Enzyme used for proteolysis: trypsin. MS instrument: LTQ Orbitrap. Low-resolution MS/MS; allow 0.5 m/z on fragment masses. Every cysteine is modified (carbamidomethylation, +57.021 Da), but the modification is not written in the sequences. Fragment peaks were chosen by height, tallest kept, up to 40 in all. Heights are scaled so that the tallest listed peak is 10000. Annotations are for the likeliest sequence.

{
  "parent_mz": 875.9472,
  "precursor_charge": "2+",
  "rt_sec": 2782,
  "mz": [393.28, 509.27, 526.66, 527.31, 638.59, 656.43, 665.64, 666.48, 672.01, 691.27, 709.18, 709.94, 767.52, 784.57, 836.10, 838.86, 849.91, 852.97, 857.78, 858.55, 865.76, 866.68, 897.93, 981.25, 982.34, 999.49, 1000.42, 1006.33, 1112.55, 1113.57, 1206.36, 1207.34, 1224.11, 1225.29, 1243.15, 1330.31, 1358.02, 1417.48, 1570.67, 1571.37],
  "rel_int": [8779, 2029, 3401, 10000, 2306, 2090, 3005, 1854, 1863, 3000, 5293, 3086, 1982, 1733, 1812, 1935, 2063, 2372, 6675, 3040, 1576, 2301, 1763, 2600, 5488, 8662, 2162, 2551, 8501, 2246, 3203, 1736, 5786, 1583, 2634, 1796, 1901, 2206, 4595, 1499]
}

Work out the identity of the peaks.
393.28 (y3), 509.27 (y4-H2O), 527.31 (y4), 656.43 (y5), 665.64 (y11(2+)), 709.18 (y12(2+)), 784.57 (y6), 866.68 (p-H2O(2+)), 999.49 (y8), 1000.42 (y8 iso1), 1112.55 (y9), 1113.57 (y9 iso1), 1417.48 (y12), 1570.67 (b14)

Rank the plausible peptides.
{"YGISSMIQSQEK(+6)PDR(+6)": "99%"}

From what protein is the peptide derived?
Aspartate--tRNA ligase, cytoplasmic (Dars1, Q922B2), residues 29 to 43.